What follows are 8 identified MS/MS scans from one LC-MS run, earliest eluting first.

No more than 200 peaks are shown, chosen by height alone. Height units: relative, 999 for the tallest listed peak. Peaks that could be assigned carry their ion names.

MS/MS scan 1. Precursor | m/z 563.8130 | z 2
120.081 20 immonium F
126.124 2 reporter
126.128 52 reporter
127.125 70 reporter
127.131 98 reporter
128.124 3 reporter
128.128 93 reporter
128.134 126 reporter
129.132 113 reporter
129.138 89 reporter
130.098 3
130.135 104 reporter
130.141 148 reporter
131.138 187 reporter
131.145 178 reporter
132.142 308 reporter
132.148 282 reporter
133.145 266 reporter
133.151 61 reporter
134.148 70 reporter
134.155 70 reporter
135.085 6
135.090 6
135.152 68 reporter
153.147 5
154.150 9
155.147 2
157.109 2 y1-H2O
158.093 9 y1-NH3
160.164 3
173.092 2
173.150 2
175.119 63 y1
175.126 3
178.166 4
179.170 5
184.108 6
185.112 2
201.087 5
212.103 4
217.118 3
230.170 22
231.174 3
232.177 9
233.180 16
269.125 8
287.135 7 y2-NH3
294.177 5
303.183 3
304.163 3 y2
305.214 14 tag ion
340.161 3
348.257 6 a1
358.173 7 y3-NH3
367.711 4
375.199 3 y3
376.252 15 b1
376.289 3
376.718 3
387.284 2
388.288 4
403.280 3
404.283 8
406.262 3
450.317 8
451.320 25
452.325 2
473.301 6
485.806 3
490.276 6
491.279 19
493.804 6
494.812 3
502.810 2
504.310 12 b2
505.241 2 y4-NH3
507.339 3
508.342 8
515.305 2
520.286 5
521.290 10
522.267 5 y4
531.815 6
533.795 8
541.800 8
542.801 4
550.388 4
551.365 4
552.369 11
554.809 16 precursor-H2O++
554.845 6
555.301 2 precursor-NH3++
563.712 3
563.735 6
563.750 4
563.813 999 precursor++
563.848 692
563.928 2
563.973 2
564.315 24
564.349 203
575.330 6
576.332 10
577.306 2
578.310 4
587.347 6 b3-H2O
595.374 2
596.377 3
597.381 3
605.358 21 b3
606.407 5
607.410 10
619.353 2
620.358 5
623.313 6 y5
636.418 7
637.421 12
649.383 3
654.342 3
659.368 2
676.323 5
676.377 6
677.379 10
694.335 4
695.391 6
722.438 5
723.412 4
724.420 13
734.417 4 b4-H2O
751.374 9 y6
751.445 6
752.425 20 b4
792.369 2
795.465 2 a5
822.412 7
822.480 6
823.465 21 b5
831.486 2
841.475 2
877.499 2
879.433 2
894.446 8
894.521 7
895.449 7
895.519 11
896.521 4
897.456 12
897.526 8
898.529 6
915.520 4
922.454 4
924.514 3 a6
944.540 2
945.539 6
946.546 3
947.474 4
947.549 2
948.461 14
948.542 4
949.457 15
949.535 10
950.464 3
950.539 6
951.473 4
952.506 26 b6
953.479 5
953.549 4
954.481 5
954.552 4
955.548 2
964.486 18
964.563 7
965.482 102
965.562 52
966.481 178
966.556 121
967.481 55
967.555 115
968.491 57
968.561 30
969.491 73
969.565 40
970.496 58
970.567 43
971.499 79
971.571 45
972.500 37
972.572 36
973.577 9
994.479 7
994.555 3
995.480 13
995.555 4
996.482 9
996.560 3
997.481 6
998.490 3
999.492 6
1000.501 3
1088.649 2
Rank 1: [TMTpro]-AQTFAER
Match confidence: almost certain

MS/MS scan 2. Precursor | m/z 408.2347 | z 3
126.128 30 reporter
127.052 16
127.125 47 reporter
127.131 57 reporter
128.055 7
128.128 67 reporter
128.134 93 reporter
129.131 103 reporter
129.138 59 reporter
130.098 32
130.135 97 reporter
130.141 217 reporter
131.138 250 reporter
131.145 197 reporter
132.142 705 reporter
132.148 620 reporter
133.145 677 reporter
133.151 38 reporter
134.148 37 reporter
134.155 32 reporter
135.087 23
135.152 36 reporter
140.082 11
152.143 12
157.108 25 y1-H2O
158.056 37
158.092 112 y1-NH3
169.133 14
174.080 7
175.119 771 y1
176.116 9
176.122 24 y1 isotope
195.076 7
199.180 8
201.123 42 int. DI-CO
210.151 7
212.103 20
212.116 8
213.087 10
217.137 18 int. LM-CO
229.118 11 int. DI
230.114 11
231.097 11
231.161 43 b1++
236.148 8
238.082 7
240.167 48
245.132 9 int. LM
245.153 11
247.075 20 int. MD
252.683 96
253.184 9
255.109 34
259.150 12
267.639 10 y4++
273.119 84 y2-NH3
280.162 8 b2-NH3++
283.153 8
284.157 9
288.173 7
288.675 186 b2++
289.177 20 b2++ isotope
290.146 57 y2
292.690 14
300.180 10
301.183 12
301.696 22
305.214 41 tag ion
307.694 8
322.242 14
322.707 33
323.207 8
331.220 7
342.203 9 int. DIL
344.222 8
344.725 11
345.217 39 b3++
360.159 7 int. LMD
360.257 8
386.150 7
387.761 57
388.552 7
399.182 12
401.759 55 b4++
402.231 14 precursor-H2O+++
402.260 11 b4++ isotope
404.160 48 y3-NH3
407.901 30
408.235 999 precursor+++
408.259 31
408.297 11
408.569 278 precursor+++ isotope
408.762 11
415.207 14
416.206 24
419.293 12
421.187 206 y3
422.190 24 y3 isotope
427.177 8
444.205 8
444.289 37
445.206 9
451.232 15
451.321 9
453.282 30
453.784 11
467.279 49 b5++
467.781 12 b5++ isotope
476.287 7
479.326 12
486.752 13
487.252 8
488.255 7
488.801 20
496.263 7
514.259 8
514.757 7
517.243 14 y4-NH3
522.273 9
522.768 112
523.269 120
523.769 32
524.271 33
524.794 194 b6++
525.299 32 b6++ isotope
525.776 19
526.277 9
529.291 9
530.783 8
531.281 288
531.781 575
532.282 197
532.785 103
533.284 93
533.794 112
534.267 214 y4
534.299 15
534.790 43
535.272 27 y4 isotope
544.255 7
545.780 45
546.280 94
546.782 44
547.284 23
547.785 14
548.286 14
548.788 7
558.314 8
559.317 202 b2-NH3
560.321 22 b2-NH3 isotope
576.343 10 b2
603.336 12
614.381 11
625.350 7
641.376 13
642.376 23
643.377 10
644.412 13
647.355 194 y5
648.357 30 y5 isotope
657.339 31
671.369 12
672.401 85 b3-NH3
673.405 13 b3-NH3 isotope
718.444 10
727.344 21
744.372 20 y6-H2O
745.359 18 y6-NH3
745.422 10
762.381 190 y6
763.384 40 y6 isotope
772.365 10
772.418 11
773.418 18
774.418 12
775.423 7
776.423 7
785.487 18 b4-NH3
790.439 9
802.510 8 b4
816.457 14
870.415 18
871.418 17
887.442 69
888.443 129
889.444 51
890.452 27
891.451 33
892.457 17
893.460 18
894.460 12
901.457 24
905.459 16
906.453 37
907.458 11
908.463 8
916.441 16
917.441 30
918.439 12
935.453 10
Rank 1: [TMTpro]-RDILMDR
Match confidence: almost certain

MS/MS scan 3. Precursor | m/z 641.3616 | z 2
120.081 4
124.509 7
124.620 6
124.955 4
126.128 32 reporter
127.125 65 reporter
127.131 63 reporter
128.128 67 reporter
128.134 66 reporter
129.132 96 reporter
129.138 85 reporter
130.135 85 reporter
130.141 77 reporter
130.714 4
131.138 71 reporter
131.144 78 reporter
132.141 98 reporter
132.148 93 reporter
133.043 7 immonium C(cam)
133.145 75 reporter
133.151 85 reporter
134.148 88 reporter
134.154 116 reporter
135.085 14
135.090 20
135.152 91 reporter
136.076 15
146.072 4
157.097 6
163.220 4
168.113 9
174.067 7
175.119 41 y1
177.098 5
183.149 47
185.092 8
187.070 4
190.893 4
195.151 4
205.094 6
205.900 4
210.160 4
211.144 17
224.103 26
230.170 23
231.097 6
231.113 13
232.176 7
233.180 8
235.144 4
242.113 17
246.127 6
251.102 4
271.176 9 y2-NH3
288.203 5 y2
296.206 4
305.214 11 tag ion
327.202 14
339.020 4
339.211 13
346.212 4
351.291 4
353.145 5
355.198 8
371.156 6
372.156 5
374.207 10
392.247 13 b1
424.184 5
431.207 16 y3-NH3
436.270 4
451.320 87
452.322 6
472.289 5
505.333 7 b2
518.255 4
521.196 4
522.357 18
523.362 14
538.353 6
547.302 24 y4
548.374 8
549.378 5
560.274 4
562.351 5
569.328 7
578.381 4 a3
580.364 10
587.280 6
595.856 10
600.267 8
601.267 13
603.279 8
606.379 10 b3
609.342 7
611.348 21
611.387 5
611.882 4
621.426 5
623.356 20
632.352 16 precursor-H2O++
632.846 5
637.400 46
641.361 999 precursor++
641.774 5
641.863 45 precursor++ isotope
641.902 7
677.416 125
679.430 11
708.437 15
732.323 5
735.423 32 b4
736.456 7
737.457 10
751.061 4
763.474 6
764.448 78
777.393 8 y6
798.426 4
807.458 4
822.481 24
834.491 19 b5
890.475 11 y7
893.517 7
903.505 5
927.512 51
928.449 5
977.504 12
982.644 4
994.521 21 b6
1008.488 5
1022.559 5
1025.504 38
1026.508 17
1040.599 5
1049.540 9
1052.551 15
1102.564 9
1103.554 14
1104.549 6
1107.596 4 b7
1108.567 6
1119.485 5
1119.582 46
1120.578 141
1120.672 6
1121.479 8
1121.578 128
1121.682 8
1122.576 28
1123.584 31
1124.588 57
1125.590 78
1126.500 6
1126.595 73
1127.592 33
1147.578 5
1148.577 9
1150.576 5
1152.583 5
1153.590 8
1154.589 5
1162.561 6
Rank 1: [TMTpro]-SLTEVC[Carbamidomethyl]LR
Match confidence: highly likely

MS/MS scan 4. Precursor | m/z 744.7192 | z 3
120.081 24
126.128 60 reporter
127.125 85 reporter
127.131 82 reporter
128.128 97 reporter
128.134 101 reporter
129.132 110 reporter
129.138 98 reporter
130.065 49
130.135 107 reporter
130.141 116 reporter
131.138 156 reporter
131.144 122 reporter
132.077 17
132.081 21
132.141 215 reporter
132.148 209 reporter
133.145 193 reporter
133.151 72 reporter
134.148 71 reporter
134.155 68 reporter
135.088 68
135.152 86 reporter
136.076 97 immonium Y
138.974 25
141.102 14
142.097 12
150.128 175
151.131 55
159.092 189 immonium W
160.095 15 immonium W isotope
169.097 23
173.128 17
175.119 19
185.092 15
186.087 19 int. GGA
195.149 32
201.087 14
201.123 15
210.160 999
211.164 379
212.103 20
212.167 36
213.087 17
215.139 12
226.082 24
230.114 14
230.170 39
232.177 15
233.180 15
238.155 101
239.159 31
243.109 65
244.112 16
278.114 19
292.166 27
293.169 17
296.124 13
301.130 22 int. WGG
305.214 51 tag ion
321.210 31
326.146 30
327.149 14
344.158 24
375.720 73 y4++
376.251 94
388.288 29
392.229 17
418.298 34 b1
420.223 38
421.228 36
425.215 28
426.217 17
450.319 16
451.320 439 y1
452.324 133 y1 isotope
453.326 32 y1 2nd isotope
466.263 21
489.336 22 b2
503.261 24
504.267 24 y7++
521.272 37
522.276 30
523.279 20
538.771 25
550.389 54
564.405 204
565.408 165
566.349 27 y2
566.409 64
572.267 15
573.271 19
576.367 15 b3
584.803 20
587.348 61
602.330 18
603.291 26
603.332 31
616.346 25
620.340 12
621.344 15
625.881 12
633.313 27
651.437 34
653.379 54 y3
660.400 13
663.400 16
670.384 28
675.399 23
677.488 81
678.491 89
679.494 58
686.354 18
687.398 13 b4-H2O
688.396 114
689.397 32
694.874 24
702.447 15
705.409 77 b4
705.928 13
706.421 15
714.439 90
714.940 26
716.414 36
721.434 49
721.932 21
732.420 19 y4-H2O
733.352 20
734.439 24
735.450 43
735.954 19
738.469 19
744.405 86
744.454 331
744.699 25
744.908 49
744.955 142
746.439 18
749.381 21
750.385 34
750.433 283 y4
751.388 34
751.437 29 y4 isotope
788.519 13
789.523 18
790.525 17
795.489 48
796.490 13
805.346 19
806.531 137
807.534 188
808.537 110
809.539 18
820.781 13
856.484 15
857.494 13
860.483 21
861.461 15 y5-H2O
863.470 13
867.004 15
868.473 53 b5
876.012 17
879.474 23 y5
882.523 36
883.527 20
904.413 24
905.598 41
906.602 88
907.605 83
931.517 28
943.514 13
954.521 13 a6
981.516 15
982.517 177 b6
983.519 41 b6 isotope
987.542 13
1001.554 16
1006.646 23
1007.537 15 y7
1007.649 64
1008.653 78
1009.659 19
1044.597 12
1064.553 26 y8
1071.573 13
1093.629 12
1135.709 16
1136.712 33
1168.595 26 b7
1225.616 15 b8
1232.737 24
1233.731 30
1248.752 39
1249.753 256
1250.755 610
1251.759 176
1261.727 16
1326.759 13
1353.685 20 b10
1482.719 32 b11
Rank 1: [TMTpro]-LASEYNWGGAEPSDK[TMTpro]
Match confidence: almost certain

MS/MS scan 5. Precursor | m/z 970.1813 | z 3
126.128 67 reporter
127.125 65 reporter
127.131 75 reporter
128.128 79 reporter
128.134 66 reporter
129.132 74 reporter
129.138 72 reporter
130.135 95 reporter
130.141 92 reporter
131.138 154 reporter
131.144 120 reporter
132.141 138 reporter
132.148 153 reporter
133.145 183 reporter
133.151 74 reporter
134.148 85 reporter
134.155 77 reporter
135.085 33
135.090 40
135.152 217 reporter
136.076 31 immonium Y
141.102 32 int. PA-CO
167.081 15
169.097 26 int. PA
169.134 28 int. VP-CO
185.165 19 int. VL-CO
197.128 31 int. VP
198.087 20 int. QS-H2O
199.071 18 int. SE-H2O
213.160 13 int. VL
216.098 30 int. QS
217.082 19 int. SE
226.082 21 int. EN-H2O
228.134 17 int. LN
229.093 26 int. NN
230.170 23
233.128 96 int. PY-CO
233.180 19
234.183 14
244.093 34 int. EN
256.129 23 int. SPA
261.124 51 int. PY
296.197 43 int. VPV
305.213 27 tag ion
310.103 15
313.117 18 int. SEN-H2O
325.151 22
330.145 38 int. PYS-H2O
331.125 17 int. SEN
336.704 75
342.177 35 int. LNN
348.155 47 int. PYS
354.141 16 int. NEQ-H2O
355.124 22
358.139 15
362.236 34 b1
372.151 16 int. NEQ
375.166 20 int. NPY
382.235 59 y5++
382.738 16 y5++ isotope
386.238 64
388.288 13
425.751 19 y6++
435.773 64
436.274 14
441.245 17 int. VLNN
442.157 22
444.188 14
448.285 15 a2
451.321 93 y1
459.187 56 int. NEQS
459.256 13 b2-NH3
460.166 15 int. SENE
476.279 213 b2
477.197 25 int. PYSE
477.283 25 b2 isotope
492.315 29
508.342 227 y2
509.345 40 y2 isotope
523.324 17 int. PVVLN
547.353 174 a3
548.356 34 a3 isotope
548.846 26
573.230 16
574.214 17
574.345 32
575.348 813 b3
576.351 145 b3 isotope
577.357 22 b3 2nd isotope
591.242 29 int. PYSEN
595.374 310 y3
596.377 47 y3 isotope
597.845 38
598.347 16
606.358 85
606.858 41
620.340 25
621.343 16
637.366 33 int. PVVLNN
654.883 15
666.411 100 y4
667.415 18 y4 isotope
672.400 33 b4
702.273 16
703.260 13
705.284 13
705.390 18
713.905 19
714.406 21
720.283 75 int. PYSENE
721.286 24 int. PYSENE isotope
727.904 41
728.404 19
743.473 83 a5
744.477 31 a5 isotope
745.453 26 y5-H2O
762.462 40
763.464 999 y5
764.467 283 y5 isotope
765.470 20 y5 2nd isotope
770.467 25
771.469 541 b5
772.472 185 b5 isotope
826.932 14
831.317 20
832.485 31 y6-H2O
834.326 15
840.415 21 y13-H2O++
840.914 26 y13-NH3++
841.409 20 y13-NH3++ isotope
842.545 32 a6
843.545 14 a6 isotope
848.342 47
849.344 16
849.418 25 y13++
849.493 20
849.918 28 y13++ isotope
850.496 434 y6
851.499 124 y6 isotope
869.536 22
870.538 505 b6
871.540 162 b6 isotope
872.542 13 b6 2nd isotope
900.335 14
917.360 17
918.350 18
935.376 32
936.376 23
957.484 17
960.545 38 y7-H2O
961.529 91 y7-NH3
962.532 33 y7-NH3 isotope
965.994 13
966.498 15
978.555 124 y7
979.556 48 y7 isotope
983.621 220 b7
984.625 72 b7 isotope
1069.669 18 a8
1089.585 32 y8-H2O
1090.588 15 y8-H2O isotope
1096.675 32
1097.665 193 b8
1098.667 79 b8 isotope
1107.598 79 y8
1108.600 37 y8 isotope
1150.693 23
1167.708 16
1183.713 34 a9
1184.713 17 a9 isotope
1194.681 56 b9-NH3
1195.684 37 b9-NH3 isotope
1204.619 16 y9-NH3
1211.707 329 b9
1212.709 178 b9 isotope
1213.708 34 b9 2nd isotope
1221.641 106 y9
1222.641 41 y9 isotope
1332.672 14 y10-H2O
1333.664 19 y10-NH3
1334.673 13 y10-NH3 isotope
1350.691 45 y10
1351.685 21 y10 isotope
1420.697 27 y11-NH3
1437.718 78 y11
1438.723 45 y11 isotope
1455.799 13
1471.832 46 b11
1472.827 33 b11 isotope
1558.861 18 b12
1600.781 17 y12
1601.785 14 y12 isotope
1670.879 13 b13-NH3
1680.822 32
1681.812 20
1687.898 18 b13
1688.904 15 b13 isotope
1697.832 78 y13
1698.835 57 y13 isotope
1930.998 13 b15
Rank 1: [TMTpro]-GNVPVVLNNPYSENEQSPASGK[TMTpro]
Match confidence: almost certain

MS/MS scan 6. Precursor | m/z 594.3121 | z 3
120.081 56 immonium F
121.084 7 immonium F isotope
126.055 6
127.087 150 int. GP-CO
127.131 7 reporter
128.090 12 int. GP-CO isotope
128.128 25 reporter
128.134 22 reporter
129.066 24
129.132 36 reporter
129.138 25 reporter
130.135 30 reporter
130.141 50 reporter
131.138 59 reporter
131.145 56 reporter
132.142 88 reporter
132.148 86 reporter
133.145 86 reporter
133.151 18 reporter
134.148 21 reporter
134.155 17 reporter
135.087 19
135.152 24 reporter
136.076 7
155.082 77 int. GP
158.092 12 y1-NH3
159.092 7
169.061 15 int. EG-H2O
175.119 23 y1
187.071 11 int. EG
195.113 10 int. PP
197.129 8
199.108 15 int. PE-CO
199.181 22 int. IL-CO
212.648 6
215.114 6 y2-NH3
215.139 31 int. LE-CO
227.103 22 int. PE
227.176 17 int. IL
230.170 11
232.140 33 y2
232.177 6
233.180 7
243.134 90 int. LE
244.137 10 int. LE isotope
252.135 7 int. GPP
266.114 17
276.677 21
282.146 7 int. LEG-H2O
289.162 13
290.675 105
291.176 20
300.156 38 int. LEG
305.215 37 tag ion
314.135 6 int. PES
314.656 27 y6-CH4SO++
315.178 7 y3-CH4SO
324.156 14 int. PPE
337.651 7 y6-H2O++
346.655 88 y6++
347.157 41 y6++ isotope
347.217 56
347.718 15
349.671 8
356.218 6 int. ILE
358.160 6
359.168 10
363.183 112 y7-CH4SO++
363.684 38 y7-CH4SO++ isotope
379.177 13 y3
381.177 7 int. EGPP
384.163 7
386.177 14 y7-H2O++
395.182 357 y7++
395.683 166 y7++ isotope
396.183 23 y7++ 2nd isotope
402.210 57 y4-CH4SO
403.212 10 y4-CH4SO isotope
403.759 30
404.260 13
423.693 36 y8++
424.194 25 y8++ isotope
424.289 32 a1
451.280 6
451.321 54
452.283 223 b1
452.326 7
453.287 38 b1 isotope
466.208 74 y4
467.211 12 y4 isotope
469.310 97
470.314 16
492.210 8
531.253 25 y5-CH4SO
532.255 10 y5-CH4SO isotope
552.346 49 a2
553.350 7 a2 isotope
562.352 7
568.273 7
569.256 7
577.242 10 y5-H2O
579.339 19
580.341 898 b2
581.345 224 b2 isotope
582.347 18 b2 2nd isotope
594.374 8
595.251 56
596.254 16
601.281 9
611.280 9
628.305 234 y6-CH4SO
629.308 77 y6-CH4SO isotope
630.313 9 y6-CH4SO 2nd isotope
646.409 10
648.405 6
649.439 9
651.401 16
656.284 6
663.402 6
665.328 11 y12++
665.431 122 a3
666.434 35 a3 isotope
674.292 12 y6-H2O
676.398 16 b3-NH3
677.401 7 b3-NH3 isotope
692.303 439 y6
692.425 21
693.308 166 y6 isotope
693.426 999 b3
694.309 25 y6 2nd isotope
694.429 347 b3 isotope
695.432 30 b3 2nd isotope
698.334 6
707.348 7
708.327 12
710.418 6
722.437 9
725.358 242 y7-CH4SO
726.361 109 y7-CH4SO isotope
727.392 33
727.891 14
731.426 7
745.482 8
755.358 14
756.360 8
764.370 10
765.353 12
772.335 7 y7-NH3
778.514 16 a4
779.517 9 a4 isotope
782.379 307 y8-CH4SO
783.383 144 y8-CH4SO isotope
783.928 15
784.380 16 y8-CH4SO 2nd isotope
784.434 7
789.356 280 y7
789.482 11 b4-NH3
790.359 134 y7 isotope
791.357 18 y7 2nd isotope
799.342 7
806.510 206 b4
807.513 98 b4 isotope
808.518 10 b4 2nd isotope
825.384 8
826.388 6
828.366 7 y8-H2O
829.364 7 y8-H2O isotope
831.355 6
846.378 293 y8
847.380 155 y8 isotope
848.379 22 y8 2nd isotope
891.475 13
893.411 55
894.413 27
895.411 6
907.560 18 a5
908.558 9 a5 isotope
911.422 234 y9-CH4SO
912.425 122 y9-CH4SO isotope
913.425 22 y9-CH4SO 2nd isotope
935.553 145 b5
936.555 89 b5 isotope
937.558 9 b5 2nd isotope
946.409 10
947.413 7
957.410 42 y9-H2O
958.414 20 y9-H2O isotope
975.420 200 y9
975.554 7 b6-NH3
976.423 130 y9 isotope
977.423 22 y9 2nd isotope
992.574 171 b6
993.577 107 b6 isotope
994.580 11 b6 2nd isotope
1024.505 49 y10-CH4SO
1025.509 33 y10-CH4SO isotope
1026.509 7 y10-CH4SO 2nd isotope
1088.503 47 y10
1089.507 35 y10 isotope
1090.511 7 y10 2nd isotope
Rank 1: [TMTpro]-FQILEGPPESM[Oxidation]GR
Match confidence: almost certain

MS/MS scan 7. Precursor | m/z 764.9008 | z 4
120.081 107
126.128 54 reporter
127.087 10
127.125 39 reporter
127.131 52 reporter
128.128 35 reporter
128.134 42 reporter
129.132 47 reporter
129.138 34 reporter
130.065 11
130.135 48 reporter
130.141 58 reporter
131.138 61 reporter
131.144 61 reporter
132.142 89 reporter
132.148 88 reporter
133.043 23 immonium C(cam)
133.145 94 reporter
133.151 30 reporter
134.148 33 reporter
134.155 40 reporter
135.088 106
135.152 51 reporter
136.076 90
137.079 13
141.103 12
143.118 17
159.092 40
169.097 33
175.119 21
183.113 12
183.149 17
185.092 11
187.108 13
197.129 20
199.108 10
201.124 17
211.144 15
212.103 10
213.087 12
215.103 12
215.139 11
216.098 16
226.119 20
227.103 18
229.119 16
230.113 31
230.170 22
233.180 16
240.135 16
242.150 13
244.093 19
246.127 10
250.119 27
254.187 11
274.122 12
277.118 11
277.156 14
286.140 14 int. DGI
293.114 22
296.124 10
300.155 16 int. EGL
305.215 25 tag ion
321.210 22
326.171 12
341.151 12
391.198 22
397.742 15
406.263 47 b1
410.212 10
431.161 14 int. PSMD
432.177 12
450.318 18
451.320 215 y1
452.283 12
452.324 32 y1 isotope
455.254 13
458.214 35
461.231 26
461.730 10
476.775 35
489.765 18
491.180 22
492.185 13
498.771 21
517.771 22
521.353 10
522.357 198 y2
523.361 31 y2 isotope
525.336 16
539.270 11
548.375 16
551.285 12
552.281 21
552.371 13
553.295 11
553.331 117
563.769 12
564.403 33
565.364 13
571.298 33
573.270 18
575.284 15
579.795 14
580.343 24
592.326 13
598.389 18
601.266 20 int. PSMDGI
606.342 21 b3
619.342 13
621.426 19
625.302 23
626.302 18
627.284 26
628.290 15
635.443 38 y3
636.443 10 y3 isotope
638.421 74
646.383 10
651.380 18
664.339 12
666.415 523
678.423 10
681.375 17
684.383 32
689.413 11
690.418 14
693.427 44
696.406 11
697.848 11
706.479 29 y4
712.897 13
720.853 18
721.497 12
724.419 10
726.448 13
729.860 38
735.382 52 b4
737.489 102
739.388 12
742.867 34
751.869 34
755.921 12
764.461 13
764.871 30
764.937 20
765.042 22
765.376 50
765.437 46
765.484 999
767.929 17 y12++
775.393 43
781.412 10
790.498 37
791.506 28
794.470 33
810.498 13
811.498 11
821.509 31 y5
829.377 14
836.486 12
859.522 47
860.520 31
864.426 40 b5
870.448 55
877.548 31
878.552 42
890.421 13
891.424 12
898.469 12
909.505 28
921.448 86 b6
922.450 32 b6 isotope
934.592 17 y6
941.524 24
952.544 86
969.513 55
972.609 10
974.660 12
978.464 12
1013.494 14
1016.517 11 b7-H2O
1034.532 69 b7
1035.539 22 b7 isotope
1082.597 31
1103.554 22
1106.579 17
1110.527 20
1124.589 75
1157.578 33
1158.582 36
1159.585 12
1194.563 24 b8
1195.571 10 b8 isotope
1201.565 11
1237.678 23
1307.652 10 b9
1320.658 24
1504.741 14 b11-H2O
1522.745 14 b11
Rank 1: [TMTpro]-TEAEEGLC[Carbamidomethyl]LSQPSMDGILDAIAK[TMTpro]
Match confidence: almost certain

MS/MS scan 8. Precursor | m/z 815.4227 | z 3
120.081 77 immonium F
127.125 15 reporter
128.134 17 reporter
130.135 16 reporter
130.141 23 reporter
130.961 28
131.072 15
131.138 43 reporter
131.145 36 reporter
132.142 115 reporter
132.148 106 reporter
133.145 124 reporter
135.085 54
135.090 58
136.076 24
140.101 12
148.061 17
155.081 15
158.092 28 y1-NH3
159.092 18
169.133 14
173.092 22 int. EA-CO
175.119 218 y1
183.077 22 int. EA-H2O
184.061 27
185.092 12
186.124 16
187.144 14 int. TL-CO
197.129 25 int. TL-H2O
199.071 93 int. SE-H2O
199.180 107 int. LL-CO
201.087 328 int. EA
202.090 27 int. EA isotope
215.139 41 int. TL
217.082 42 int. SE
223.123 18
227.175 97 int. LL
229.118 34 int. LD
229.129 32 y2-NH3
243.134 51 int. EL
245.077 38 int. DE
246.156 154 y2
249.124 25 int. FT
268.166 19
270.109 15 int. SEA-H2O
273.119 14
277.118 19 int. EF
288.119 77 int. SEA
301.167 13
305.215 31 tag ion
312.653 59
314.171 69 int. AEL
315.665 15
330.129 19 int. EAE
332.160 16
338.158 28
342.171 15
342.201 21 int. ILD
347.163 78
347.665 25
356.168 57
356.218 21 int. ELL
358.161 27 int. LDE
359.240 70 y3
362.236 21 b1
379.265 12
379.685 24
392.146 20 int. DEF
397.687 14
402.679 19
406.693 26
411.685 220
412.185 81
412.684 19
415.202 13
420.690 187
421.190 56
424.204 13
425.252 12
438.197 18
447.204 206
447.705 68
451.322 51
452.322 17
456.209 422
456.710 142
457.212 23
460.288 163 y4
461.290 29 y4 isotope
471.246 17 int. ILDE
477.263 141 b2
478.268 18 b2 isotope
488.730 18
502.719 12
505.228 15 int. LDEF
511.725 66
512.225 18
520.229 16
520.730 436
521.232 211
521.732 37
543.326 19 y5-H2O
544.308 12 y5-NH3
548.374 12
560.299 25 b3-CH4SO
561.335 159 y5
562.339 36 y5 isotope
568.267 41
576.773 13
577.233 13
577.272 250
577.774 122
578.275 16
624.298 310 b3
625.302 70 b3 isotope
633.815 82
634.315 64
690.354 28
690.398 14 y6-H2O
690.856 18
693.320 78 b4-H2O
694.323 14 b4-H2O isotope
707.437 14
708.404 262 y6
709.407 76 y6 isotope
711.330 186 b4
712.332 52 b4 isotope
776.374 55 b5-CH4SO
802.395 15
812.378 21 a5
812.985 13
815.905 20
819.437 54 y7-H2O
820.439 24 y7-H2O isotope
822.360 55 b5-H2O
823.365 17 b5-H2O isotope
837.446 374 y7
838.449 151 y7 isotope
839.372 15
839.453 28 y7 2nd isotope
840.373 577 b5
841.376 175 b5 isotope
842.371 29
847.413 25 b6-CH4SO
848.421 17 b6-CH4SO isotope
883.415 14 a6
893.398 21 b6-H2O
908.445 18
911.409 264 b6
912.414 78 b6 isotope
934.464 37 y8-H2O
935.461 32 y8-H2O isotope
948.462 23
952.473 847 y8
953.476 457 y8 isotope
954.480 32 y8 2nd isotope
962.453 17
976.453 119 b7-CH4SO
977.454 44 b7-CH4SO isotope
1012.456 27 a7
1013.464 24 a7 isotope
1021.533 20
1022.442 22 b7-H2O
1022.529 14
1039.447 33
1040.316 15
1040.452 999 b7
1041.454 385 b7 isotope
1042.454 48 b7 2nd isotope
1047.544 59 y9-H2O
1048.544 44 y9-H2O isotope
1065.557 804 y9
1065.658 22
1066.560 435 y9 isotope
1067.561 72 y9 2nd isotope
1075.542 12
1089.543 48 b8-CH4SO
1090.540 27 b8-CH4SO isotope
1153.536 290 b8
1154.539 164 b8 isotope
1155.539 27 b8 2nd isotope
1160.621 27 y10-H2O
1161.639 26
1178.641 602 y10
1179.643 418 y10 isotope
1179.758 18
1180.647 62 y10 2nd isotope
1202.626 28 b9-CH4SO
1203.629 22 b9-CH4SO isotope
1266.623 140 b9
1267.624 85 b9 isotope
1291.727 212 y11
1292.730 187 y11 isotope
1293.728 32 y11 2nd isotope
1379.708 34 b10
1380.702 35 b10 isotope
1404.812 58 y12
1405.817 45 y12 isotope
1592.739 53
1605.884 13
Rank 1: [TMTpro]-GDM[Oxidation]SEAELLILDEFTTLAR
Match confidence: almost certain

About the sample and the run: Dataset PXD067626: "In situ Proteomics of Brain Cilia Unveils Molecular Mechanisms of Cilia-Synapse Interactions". The sample was obtained from Mus musculus. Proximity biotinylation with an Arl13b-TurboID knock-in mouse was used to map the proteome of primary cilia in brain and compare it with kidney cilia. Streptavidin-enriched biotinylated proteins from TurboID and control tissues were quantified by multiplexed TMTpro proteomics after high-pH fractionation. Cleavage enzyme: trypsin. The fragments were produced by HCD.